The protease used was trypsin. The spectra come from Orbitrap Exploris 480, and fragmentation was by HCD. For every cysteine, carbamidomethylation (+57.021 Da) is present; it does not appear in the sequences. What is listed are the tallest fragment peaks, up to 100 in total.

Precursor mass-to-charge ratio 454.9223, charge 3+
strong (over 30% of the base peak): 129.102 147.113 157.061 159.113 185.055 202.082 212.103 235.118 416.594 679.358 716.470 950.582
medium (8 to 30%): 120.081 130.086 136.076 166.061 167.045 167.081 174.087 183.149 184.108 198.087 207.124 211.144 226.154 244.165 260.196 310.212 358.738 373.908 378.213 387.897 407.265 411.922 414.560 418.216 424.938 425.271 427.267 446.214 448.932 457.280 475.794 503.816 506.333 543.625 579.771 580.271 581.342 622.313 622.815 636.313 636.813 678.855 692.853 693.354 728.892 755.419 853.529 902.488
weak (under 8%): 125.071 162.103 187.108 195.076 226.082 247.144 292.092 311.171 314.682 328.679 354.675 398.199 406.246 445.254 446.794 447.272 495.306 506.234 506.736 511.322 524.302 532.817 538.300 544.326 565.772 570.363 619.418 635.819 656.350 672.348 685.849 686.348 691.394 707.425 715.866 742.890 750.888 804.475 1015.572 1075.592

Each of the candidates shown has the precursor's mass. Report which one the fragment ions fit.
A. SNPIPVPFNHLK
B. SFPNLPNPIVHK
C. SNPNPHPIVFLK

Choose C, SNPNPHPIVFLK.

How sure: 99%
Identified fragments:
120.08 imm. F
129.10 y1-H2O
130.09 y1-NH3
147.11 y1
174.09 a2
185.06 b2-NH3
202.08 b2
260.20 y2
310.21 y5++
358.74 y6++
387.90 y10+++
407.27 y3
427.27 y7++
445.25 internal PHPI
446.21 internal PNPH
447.27 internal HPIV
457.28 internal PIVF
475.79 y8++
506.33 y4
524.30 y9-NH3++
532.82 y9++
544.33 internal PHPIV
570.36 internal PIVFL
581.34 y10++
619.42 y5
656.35 internal PNPHPI
691.39 internal PHPIVF
716.47 y6
853.53 y7
950.58 y8